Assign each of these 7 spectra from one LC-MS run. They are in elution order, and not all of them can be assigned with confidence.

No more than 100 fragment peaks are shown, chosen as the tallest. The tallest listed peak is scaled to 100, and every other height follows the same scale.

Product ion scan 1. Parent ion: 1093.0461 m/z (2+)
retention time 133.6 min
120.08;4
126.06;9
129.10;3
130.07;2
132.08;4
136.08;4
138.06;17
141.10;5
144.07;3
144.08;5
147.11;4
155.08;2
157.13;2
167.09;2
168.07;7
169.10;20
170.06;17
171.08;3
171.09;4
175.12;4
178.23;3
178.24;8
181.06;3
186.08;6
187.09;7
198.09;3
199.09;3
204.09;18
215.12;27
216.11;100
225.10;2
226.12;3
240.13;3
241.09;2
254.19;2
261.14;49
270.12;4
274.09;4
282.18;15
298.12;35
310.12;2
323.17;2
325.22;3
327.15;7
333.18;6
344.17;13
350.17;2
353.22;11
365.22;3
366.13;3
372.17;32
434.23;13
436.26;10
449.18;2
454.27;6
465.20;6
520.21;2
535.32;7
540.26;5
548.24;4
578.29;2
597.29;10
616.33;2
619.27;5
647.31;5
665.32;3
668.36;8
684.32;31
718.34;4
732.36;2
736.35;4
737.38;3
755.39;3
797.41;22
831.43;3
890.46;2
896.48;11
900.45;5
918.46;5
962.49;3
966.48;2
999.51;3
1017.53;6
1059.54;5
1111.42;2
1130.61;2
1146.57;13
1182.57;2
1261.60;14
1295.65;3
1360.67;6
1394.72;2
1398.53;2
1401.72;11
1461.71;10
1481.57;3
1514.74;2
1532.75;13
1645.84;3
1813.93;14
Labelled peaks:
y1-H2O	129.10
immonium Y	136.08
int PA-CO	141.10
y1	147.11
int PA	169.10
a1	216.11
int QP	226.12
int PAI	282.18
y3	333.18
a2	344.17
int SYV	350.17
int PAIA	353.22
int DSY	366.13
b2	372.17
y4	434.23
int PAIAT	454.27
int VDSY	465.20
b4	540.26
y5	597.29
y6	684.32
y7	797.41
y8	896.48
y18-H2O^2+	962.49
y9	1059.54
y10	1146.57
y11	1261.60
y12	1360.67
y13	1461.71
y14-H2O	1514.74
y14	1532.75
y15	1645.84
y17	1813.93
Possible identities:
1. (cam)-WQPAIATVDSYVISYTGEK: fair

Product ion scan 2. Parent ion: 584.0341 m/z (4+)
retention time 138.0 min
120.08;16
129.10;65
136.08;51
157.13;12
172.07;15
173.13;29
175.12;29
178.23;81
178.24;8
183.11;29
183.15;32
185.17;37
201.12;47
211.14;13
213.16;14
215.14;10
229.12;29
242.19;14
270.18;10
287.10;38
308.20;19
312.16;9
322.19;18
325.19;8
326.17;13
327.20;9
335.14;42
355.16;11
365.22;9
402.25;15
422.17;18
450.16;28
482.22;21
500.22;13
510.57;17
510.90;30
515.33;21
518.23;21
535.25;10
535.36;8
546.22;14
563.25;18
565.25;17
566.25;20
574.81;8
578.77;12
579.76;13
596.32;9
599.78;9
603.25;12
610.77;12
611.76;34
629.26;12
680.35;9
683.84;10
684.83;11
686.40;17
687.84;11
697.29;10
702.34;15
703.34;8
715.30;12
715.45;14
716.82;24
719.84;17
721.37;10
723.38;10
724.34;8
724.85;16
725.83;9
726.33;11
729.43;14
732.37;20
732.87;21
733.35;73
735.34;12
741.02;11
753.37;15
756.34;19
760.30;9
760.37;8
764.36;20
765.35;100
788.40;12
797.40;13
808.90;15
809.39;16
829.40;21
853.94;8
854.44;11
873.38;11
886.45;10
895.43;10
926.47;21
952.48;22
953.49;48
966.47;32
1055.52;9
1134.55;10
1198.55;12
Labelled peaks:
immonium F	120.08
immonium Y	136.08
y1	175.12
a2	201.12
b2	229.12
int DGN	287.10
int PPI	308.20
y2	322.19
int GNY	335.14
int DGNY	450.16
y3	482.22
a5	535.25
b5-NH3	546.22
b5	563.25
y4-CH4SO	565.25
y9-CH4SO^2+	579.76
y9^2+	611.76
y4	629.26
y11-CH4SO^2+	684.83
y17^3+	702.34
y11^2+	716.82
y12-CH4SO^2+	733.35
y12-H2O^2+	756.34
y5	760.30
y12^2+	765.35
y13-CH4SO^2+	797.40
y13^2+	829.40
y6	873.38
Possible identities:
1. LDGNYLKPPIPLDLMM(ox)C(cam)FR + an aluminium ion in place of three protons (+23.958 Da) (site open): good
From protein: Prolargin (PRELP, P51888)

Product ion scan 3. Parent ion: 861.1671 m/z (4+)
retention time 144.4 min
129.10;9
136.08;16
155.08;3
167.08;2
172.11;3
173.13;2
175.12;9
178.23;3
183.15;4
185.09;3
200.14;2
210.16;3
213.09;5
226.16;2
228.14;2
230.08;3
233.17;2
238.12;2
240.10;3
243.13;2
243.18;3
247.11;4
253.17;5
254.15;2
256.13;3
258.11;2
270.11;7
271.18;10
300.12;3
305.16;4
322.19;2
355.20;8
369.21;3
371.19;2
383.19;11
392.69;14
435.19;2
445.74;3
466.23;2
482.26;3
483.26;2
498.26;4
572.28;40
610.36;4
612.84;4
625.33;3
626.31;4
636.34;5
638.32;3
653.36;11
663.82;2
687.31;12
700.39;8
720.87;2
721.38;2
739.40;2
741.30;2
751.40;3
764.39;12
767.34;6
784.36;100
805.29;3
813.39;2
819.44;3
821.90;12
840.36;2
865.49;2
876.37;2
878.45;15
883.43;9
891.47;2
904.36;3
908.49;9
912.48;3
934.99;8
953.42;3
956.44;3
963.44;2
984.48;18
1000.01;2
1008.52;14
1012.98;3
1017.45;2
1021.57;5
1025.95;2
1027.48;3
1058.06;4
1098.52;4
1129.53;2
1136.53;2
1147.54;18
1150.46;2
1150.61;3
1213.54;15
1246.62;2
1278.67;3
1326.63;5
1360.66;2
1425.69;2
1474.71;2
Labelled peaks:
immonium Y	136.08
int PS-H2O	167.08
b1	172.11
y1	175.12
int PS	185.09
int PD	213.09
int PSA-H2O	238.12
int EQ-H2O	240.10
int LE	243.13
a2	243.18
b2-H2O	253.17
b2-NH3	254.15
int PSA	256.13
int EQ	258.11
int PDG	270.11
b2	271.18
int PDS	300.12
y2-NH3	305.16
y2	322.19
int GLPS	355.20
int LPSA	369.21
int LEQ	371.19
int PDGL	383.19
y6^2+	392.69
b9-H2O^2+	445.74
b4-NH3	466.23
b4	483.26
int PSALE	498.26
y4	572.28
int PSALEQ	626.31
b6-NH3	636.34
b6	653.36
y5	687.31
y6-NH3	767.34
y6	784.36
b8-H2O	819.44
y7	883.43
b9	908.49
y8	984.48
y16-NH3^2+	1017.45
b10	1021.57
y16^2+	1025.95
b19^2+	1098.52
y9-H2O	1129.53
y9	1147.54
b11	1150.61
y10	1246.62
b12	1278.67
y11	1360.66
y12	1474.71
Possible identities:
1. (carb)-KVPDGLPSALEQLYM(ox)EHNNVYTVPDSYFR: good
Modifications: carbamylation on the N-terminus and oxidation on M15; Bonds covered: 20 of 28; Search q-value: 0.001; From protein: Fibromodulin (FMOD, Q06828)

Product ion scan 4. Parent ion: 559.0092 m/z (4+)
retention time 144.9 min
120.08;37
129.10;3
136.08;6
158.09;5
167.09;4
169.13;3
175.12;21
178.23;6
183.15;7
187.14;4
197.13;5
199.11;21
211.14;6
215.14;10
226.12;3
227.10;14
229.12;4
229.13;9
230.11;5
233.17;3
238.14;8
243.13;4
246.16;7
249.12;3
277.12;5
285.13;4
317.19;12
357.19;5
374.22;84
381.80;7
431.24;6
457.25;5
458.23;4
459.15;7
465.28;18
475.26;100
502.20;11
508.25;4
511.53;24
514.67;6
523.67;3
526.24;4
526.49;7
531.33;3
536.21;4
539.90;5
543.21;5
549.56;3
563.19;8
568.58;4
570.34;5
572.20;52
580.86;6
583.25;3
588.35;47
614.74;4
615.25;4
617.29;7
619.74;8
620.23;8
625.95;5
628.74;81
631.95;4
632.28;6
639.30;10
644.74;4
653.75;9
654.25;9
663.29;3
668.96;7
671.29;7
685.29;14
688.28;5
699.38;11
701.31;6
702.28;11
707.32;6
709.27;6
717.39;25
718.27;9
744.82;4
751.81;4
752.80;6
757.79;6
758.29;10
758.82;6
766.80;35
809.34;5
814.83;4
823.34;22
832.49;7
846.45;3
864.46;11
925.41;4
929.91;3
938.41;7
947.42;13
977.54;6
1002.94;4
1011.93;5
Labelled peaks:
immonium F	120.08
y1-NH3	158.09
y1	175.12
a2	183.15
int LT-CO	187.14
int LT-H2O	197.13
int PE-CO	199.11
b2	211.14
int LT	215.14
int PE	227.10
y2-NH3	229.13
int TGA	230.11
y5^2+	238.14
int EL	243.13
y2	246.16
int FE-CO	249.12
int FE	277.12
y3	317.19
y4-NH3	357.19
y4	374.22
y5-H2O	457.25
y5-NH3	458.23
y5	475.26
int PESGGD	543.21
y6-H2O	570.34
y6	588.35
y11^2+	639.30
y7-H2O	699.38
y7	717.39
y8-H2O	846.45
y8	864.46
y18^2+	947.42
y9	977.54
y19-H2O^2+	1002.94
y19^2+	1011.93
Possible identities:
1. IPESGGDNSVFDIFELTGAAR with a calcium ion in place of two protons (+37.947 Da); the site is not settled: good
From protein: Thrombospondin-1 (THBS1, P07996)

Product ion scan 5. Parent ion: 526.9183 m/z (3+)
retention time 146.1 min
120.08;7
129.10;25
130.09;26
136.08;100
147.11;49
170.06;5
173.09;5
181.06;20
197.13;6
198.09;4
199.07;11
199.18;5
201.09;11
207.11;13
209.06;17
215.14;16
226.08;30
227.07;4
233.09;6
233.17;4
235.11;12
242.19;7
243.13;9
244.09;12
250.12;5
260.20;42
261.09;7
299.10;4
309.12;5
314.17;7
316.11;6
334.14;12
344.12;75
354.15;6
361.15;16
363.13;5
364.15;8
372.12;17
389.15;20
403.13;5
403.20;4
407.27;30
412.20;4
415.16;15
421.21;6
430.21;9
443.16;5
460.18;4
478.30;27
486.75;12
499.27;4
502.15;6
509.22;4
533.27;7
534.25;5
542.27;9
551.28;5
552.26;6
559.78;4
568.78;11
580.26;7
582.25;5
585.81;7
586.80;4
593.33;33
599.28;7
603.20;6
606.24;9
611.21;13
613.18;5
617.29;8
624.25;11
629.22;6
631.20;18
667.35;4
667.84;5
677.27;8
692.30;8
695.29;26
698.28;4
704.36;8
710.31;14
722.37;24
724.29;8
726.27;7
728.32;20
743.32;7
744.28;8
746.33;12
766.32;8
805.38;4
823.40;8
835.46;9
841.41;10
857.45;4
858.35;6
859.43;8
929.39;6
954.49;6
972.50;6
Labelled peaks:
immonium F	120.08
y1-H2O	129.10
y1-NH3	130.09
immonium Y	136.08
y1	147.11
int AE-CO	173.09
int AE	201.09
int YA-CO	207.11
int EL-CO	215.14
b2-H2O	226.08
b2-NH3	227.07
int YA	235.11
y2-H2O	242.19
int EL	243.13
b2	244.09
y2	260.20
int AEL	314.17
int DAF	334.14
int YAE	364.15
b3-H2O	389.15
y3	407.27
y7-H2O^2+	421.21
y7^2+	430.21
b4-H2O	460.18
y4	478.30
y8^2+	486.75
int ELLE(al)	509.22
y9-H2O^2+	542.27
y9^2+	551.28
y10^2+	586.80
y5	593.33
y6-H2O	728.32
y6	746.33
y7-H2O	841.41
y8-H2O	954.49
y8	972.50
Possible identities:
1. ENYAELLEDAFLK, carrying an aluminium ion in place of three protons (+23.958 Da) at an undetermined site: good
From protein: Collagen alpha-1(VI) chain (COL6A1, P12109)

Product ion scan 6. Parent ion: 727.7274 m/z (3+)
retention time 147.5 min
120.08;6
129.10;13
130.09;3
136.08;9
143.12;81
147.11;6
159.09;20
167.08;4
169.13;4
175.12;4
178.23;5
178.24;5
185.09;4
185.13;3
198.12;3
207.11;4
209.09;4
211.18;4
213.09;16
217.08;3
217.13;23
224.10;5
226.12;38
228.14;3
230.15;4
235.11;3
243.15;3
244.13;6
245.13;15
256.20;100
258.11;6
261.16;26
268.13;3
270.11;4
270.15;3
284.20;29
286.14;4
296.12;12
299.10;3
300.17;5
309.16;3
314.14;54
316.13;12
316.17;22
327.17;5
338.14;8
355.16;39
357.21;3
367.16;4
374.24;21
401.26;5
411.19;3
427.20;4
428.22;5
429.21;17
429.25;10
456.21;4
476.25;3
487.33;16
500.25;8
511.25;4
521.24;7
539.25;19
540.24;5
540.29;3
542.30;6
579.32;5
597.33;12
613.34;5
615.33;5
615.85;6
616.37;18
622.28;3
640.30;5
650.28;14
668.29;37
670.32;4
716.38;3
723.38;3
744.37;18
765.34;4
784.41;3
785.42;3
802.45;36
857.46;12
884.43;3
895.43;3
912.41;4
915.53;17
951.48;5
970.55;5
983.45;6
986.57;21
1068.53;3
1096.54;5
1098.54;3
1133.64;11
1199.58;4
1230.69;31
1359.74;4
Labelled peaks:
immonium F	120.08
y1-H2O	129.10
y1-NH3	130.09
a1	143.12
y1	147.11
immonium W	159.09
int PD-CO	185.09
int AL	185.13
int PQ-CO	198.12
int PD	213.09
int DT	217.08
int PF-CO	217.13
int PQ	226.12
int LN	228.14
y2-H2O	243.15
y2-NH3	244.13
int PF	245.13
a2	256.20
int QE	258.11
y2	261.16
b2	284.20
int PDT-H2O	296.12
y5-NH3^2+	300.17
int TPQ-H2O	309.16
int PDT	314.14
int WE	316.13
int PFA	316.17
int TPQ	327.17
int PQE	355.16
y3-NH3	357.21
y3	374.24
int PDTP	411.19
int LWE	429.21
int PFAL	429.25
int TPQE	456.21
y4	487.33
int ALWE	500.25
int PDTPQ	539.25
int LWEI	542.30
b5-H2O	579.32
b5	597.33
int PFALW	615.33
y10^2+	615.85
y5	616.37
int PDTPQE	668.29
int PQEPFA	670.32
int PFALWE	744.37
y13-NH3^2+	784.41
y6-NH3	785.42
y6	802.45
y7	915.53
b8	951.48
y8	986.57
y9	1133.64
y10	1230.69
y11	1359.74
Possible identities:
1. (cam)-ILPDTPQEPFALWEILNK: fair

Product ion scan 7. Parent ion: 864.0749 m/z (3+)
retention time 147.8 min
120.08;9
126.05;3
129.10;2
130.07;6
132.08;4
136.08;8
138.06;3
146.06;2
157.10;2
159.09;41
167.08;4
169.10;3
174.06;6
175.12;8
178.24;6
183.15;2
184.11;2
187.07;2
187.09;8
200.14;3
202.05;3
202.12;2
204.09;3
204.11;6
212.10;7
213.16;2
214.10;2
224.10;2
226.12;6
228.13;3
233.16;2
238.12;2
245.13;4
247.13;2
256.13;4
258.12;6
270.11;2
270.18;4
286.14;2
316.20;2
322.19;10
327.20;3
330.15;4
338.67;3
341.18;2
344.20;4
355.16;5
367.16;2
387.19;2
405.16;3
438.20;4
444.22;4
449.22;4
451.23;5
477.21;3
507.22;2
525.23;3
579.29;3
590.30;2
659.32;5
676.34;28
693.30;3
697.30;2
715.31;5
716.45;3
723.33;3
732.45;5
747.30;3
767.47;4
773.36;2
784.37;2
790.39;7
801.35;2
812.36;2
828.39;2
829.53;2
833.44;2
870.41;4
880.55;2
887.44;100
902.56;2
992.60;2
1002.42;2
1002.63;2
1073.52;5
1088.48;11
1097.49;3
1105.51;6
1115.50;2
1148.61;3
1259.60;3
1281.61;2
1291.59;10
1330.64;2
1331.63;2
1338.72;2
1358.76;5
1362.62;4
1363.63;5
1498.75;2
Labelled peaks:
immonium F	120.08
immonium W	159.09
int PA	169.10
y1	175.12
int PN-CO	184.11
b2	187.07
int PN	212.10
y3^2+	226.12
int GTP-H2O	238.12
int GTP	256.13
int AW	258.12
b3-H2O	270.11
int GDL	286.14
y2	322.19
y5^2+	338.67
int PQE	355.16
b4-H2O	367.16
int TGDL	387.19
int WW(diox)	405.16
b5-H2O	438.20
y7^2+	444.22
y3	451.23
b6-H2O	525.23
y4	579.29
y5-NH3	659.32
y5	676.34
y6-NH3	773.36
y6	790.39
b8-H2O	812.36
y7-NH3	870.41
y7	887.44
b10	1002.42
y8-NH3	1088.48
b11-H2O	1097.49
y8	1105.51
b11	1115.50
b13-H2O	1281.61
y9	1291.59
y10	1362.62
y10 iso1	1363.63
Possible identities:
1. EGTPASWTGDLLAWW(diox)PNPQEFR: fair
2. EGTPASWTGDLLAW(diox)WPNPQEFR: speculative
From protein: Cartilage intermediate layer protein 2 (CILP2, Q8IUL8)

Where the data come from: The sample was taken from Homo sapiens. The sample: material: annulus fibrosus; clinical group: adolescent idiopathic scoliosis (young, non-degenerated); treatment: ex vivo explant culture with heavy arginine and lysine in hypoxia (1% oxygen); time: 7 days; medium: arginine- and lysine-free alpha-MEM with 10% dialysed FBS, Arg6 and Lys4. Protein cleavage by trypsin. Spectra were acquired by HCD fragmentation; the instrument was Orbitrap Fusion Lumos.